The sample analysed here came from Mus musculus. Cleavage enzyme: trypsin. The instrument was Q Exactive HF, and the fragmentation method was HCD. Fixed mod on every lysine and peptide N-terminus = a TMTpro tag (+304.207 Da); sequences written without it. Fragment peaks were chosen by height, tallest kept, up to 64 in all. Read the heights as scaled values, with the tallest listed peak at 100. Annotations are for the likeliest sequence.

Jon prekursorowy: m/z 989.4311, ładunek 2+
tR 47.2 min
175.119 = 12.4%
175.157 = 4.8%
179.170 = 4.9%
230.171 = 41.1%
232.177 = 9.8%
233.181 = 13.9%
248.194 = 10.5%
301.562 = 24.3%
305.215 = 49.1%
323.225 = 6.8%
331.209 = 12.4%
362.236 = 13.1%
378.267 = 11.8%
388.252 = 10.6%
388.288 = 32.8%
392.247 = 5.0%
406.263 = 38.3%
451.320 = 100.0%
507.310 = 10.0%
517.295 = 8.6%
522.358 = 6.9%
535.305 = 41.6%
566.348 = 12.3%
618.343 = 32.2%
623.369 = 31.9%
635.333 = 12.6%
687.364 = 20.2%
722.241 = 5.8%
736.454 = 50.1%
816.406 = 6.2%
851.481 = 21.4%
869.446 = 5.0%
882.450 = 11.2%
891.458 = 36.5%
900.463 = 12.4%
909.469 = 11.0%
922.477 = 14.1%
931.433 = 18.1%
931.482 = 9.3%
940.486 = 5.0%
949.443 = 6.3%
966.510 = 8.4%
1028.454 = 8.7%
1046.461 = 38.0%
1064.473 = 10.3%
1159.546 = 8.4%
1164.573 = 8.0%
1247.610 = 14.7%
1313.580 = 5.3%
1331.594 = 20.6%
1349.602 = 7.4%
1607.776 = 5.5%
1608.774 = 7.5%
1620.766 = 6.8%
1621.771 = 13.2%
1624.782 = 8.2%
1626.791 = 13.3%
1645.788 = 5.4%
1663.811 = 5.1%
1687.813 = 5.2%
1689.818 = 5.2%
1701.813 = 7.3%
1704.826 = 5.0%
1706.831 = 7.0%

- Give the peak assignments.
  451.320 y1 +K
566.348 y2 +D
623.369 y3 +G
736.454 y4 +L
851.481 y5 +D
966.510 y6 +D
406.263 b1 +T
535.305 b2 +E
1164.573 y8-H3PO4
517.295 b2-H2O
618.343 b3-H3PO4
378.267 a1
507.310 a2
305.215 intact tag

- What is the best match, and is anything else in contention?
  TET[+79.9663]S[+79.9663]EDDLGDK
Certainty: high

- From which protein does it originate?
  Receptor expression-enhancing protein 2 (Reep2, Q8VCD6), residues 207 to 217.

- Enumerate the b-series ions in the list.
  b1 and b2.

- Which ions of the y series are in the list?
  y1, y2, y3, y4, y5 and y6.